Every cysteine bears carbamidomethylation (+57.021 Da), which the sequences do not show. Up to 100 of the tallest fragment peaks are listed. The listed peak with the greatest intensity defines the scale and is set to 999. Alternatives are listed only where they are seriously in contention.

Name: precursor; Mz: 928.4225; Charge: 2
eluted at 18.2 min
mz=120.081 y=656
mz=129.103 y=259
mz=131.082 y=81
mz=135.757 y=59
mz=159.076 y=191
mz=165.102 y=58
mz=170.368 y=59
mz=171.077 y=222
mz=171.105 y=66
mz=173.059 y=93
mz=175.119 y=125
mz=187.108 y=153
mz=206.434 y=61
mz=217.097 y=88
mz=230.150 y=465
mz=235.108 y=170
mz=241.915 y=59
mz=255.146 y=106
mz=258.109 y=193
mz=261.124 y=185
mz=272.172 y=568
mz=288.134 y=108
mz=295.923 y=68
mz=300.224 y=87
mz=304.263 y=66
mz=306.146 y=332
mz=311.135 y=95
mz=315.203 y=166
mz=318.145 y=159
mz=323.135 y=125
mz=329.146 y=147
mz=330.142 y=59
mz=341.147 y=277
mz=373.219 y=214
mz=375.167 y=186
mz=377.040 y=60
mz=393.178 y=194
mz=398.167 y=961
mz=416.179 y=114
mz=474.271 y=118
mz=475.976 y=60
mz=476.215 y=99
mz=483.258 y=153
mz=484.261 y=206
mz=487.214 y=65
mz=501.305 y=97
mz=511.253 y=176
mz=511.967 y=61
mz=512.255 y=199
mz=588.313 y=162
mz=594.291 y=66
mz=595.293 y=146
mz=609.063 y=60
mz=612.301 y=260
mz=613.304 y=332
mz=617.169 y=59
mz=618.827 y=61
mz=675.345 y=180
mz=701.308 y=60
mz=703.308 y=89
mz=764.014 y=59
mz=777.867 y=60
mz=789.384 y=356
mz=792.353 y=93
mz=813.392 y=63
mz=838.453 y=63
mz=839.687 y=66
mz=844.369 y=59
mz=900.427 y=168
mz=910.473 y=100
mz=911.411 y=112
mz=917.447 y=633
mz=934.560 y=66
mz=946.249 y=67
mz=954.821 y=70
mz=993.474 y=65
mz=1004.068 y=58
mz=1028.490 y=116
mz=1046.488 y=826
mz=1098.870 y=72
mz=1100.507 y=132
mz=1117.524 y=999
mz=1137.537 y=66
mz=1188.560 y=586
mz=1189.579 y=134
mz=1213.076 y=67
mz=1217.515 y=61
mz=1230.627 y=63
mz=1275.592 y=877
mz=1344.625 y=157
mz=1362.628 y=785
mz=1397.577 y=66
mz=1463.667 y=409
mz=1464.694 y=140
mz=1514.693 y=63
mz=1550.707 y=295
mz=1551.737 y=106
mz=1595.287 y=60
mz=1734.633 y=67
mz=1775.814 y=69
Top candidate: SAFSTSSAAEQNSNTTPR
Confidence in the match: 0.99
Modified residues: none | Calculated monoisotopic mass: 1854.8344 Da | Precursor mass error: -2.1 ppm | Bond coverage: 16 of 17 | Precursor neutral mass: 1854.830 Da
Ions assigned:
ion	m/z
y1+	175.119
y2+	272.172
y3+	373.219
y4+	474.271
y5+	588.313
y6+	675.345
y7+	789.384
y8+	917.447
y9+	1046.488
y10+	1117.524
y11+	1188.560
y12+	1275.592
y13+	1362.628
y14+	1463.667
y15+	1550.707
b2+	159.076
b3+	306.146
b4+	393.178
y2-NH3+	255.146
y8-NH3+	900.427
y10-NH3+	1100.507
y13-H2O+	1344.625
b3-H2O+	288.134
b4-H2O+	375.167
b5-H2O+	476.215
b9-H2O+	792.353
a2+	131.082
int FS-H2O	217.097
int FS	235.108
int EQ	258.109
int AEQ-H2O	311.135
int AEQ	329.146
int QNS	330.142
F immonium	120.081

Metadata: Taxonomy: Homo sapiens. Sample conditions: clinical group: histologically normal; time: adult; material: monocytes; extract: basic reversed-phase peptide fractionation; method: basic reversed-phase fractionation, LTQ Orbitrap Elite; fraction: 15. Frag. method: HCD.